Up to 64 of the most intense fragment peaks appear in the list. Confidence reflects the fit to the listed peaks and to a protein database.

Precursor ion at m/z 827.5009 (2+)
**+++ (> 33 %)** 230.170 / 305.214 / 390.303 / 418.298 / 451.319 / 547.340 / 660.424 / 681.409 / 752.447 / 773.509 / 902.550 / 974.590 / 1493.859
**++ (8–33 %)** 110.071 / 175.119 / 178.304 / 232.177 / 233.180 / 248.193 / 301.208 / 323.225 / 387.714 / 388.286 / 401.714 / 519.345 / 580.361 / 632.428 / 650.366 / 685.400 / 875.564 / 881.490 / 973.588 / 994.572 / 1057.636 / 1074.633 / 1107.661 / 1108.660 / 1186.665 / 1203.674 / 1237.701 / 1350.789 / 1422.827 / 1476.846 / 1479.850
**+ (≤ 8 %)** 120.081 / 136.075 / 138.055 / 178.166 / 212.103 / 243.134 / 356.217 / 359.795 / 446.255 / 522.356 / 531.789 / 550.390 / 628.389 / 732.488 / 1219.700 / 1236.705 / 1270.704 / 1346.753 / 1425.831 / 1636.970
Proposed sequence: [+304.2071]-IELLEATEK[+304.2071], near certain
Modifications: a TMTpro tag on the N-terminus and a TMTpro tag on K9; Molecular formula: C62[13C]14H130N12[15N]4O23; Precursor error: +1.6 ppm; Explained intensity: 58%; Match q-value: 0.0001; Protein's organism: Mus musculus; Precursor neutral mass: 1652.987 Da
Peak labels:
243.134 int. EL
305.214 intact tag
356.217 int. ELL
390.303 a1+
418.298 b1+
451.319 y1+
519.345 a2+
547.340 b2+
580.361 y2+
632.428 a3+
660.424 b3+
681.409 y3+
752.447 y4+
773.509 b4+
881.490 y5+
902.550 b5+
973.588 b6+
994.572 y6+
1074.633 b7+
1107.661 y7+
1203.674 b8+
1236.705 y8+

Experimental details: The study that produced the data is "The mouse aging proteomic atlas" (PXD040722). Derived from Mus musculus. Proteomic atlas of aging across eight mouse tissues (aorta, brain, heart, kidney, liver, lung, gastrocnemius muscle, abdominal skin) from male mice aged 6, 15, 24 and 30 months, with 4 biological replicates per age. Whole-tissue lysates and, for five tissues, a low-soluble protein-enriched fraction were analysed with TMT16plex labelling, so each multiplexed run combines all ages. Recorded for this sample: strain: C57BL/6J; genotype: wild type; mixed in run: ages 6, 15, 24 and 30 months. The proteins had been digested by trypsin. Instrument | Orbitrap Fusion Lumos.